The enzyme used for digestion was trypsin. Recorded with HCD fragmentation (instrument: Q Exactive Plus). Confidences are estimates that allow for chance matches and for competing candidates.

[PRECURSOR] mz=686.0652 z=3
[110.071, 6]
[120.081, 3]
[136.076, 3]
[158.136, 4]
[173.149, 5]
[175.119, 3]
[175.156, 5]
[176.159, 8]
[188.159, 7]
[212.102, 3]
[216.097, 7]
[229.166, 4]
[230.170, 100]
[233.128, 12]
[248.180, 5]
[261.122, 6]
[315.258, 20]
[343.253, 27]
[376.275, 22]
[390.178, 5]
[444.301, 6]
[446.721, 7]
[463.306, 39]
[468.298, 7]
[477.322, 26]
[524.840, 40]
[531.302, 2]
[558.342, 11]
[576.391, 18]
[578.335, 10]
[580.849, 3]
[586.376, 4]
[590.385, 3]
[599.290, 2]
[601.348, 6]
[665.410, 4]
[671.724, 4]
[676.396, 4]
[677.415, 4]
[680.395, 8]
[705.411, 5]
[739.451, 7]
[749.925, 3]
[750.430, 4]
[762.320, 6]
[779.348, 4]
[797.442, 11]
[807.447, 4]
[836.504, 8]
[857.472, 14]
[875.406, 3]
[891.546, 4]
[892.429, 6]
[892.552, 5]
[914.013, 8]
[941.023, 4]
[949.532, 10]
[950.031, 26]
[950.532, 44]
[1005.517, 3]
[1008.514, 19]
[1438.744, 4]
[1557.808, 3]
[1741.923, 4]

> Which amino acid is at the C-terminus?
Lysine, K.

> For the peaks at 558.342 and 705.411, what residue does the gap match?
The gap comes to 147.069. The residue that fits is phenylalanine (F), residue mass 147.068.

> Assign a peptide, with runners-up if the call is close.
(tmt)-ITNFSTDIK(tmt)DSK(tmt)
Assignment confidence: 0.99

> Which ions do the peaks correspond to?
120.08 (immonium F); 230.17 (intact tag); 315.26 (a1); 343.25 (b1); 376.28 (y1); 444.30 (b2); 463.31 (y2); 468.30 (y4++); 524.84 (y5++); 558.34 (b3); 578.34 (y3); 586.38 (int DIK(tmt)); 676.40 (y8++); 677.42 (a4); 680.40 (parent-NH3+++); 705.41 (b4); 749.93 (y9++); 750.43 (y9++ isotope); 797.44 (b10++); 857.47 (y11++); 1008.51 (b7)

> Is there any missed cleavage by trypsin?
The number of missed sites is 1: after K9.

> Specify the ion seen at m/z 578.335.
The m/z 578.335 peak is y3, meaning the last 3 residues (DSK), charge 1+.

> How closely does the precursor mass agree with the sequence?
Error -4.0 ppm vs. calculated m/z 686.0680.